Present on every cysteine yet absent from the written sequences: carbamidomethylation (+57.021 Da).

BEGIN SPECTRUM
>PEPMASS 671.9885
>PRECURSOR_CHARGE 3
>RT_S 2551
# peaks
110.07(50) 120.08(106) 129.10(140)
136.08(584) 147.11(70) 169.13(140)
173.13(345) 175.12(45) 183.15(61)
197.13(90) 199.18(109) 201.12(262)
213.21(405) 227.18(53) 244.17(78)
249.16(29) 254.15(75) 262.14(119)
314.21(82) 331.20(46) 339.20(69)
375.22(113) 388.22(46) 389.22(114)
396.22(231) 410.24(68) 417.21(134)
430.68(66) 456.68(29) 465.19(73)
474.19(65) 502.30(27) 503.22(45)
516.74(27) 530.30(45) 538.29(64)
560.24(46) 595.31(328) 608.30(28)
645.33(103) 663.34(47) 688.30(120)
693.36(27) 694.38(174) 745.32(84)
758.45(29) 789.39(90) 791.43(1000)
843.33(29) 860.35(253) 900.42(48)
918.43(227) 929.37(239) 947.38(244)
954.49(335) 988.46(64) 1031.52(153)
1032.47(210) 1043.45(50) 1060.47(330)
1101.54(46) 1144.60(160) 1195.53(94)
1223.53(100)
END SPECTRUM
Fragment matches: 147.11 y1+ +K, 262.14 y2+ +D, 375.22 y3+ +L, 538.29 y4+ +Y, 595.31 y5+ +G, 694.38 y6+ +V, 791.43 y7+ +P, 396.22 y7++, 954.49 y8+ +Y, 503.22 b5+, 560.24 b6+ +G, 688.30 b7+ +Q, 745.32 b8+ +G, 860.35 b9+ +D, 430.68 b9++, 947.38 b10+ +S, 474.19 b10++, 1060.47 b11+ +L, 1223.53 b12+ +Y, 129.10 y1-H2O+, 843.33 b9-NH3+, 929.37 b10-H2O+, 465.19 b10-H2O++, 1032.47 a11+, 169.13 int PV-CO, 197.13 int PV, 254.15 int PVG, 417.21 int YPVG, 530.30 int PVGYL, 645.33 int PVGYLD, 136.08 Imm-Y
Best candidate: SDRGSGQGDSLYPVGYLDK
Reliability: firm
Modified residues: none | Molecular formula: C86H132N24O32 | Error: -0.1 ppm | Share of listed intensity explained: 64% | Backbone bonds with an ion: 14 of 18 | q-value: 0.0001 | Protein: ER membrane protein complex subunit 4 (EMC4, Q5J8M3) | Taxon: Homo sapiens | Neutral mass: 2012.944 Da | Residues the ladder does not order: S1-S5
Likely co-fragmented peptide: TVIIEQSWGSPK [z=2] - 201.12 b2+, 244.17 y2+, 314.21 b3+, 331.20 y3+, 388.22 y4+, 789.39 y7+, 918.43 y8+, 1031.52 y9+, 1144.60 y10+

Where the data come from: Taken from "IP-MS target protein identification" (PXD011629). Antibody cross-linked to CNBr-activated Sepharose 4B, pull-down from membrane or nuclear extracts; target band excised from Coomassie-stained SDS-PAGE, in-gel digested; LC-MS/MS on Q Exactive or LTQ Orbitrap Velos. Sample conditions: material: SDS-PAGE gel band of immunoprecipitate; treatment: immunoprecipitation with monoclonal antibody; extract: antibody pull-down, in-gel digest. Peptides were generated by digestion with trypsin. The spectra were recorded with HCD fragmentation.